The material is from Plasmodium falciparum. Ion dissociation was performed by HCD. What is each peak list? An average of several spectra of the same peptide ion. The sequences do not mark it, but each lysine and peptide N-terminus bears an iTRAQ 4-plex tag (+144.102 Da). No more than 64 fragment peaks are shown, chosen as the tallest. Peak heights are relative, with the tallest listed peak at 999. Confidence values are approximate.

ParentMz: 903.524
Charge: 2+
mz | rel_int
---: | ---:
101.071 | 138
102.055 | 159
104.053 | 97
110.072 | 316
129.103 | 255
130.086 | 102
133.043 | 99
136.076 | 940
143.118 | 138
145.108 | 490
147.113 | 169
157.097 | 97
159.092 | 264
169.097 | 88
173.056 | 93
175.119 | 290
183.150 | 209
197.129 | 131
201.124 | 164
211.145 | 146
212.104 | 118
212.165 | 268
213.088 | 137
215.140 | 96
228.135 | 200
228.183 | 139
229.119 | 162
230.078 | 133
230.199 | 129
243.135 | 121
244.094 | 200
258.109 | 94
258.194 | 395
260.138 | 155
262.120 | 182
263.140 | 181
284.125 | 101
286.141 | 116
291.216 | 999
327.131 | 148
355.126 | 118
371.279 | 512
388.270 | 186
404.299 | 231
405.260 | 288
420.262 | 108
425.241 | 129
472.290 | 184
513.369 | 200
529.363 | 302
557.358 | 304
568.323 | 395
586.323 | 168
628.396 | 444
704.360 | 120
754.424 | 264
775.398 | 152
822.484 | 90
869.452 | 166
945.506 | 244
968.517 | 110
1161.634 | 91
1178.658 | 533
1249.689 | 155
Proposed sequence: LLWAPIVDSVYNK
Match confidence: very strong, 99%
Calculated mass: 1805.0331 Da
Share of listed intensity explained: 54%
Backbone bonds with an ion: 10 of 12
Stretches of unproven order: P5-I6, S9-V10
Peak annotations:
m/z 291.216: y1
m/z 405.260: y2
m/z 568.323: y3
m/z 754.424: y5
m/z 869.452: y6
m/z 968.517: y7
m/z 1178.658: y9
m/z 1249.689: y10
m/z 258.194: b1
m/z 371.279: b2
m/z 557.358: b3
m/z 628.396: b4
m/z 1161.634: y9-NH3
m/z 230.199: a1
m/z 529.363: a3
m/z 169.097: int(AP)
m/z 183.150: int(PI-CO)
m/z 211.145: int(PI)
m/z 263.140: int(VY)
m/z 425.241: int(PIVD)
m/z 136.076: immonium Y
m/z 159.092: immonium W
m/z 145.108: cleaved tag